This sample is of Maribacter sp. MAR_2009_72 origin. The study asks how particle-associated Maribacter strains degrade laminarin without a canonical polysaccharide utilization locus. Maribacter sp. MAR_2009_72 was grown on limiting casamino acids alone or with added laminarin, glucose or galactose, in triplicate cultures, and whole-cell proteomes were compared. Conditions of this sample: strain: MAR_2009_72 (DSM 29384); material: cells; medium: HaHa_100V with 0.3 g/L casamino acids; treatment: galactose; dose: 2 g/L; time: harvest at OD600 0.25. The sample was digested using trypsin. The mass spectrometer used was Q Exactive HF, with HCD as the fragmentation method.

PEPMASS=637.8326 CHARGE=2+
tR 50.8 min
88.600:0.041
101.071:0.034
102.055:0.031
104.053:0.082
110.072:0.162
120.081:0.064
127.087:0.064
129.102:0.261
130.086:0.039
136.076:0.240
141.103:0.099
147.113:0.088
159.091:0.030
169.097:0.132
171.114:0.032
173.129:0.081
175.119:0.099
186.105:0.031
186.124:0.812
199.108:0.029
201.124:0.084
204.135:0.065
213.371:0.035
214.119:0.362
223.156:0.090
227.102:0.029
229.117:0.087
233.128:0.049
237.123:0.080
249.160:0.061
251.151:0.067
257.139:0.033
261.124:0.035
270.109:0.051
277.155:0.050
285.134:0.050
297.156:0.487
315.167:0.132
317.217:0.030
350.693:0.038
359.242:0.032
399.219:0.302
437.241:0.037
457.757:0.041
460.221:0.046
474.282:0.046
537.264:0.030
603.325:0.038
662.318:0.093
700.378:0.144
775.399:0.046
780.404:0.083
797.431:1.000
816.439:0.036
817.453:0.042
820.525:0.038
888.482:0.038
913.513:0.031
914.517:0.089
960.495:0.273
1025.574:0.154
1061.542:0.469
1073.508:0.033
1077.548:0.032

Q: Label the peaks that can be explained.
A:
175.119: y1
474.282: y3
603.325: y4
700.378: y5
350.693: y5 2+
797.431: y6
399.219: y6 2+
960.495: y7
1061.542: y8
214.119: b2
315.167: b3
780.404: y6-NH3
297.156: b3-H2O
460.221: b4-H2O
186.124: a2
173.129: int VT-CO
199.108: int PE-CO
201.124: int VT
227.102: int PE
233.128: int YP-CO
261.124: int YP
437.241: int PPEI
102.055: imm. E
136.076: imm. Y
159.091: imm. W

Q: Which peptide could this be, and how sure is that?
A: {"NVTYPPEIWR": 0.99}